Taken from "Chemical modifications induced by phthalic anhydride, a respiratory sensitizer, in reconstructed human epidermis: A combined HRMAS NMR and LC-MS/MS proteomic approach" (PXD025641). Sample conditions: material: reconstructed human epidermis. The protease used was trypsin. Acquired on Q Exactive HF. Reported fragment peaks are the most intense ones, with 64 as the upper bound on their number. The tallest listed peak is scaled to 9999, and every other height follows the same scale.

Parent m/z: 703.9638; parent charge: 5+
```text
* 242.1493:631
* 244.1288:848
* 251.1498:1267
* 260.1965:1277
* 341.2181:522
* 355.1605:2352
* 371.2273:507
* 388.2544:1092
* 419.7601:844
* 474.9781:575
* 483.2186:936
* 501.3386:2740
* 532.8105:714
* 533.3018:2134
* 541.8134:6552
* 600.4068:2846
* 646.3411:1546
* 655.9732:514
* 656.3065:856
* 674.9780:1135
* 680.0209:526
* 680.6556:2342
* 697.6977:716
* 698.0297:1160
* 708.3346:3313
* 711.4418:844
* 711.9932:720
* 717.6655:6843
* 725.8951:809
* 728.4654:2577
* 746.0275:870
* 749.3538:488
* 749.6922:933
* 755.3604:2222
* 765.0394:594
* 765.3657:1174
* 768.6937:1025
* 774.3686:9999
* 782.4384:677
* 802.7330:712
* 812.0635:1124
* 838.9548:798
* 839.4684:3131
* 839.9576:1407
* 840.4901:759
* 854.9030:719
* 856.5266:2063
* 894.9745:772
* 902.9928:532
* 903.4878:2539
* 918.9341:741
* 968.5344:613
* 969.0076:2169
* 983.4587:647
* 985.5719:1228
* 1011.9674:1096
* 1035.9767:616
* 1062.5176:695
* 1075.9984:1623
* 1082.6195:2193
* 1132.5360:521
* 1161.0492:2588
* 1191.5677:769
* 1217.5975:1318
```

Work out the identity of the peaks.
y2 +LK (260.1965), y3 +Q (388.2544), y4 +L (501.3386), y5 +V (600.4068), y6 +Q (728.4654), y7 +Q (856.5266), y8 +E (985.5719), y9 +P (1082.6195), y9²⁺ (541.8134), b2 +HL (251.1498), b14²⁺ (854.9030), b15²⁺ +Q (918.9341), b16²⁺ +E (983.4587), b16³⁺ (655.9732), b17²⁺ +G (1011.9674), b17³⁺ (674.9780), b18²⁺ +Q (1075.9984), b18³⁺ (717.6655), b19²⁺ +L (1132.5360), b19³⁺ (755.3604), b20²⁺ +G (1161.0492), b20³⁺ (774.3686), b21²⁺ +L (1217.5975), b21³⁺ (812.0635), y3-NH3 (371.2273), y6-NH3 (711.4418), y8-NH3 (968.5344), y9-H2O²⁺ (532.8105), y9-NH3²⁺ (533.3018), b11-H2O²⁺ (656.3065), internal QL (242.1493), internal QVL (341.2181), internal PEQ (355.1605), internal PEQQ (483.2186)

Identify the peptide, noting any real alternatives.
HLEQQEGQLEHLEHQEGQLGLPEQQVLQLK
Confidence: 0.99

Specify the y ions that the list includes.
y2, y3, y4, y5, y6, y7, y8 and y9.

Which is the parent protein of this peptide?
Involucrin (IVL, P07476), residues 345 to 374.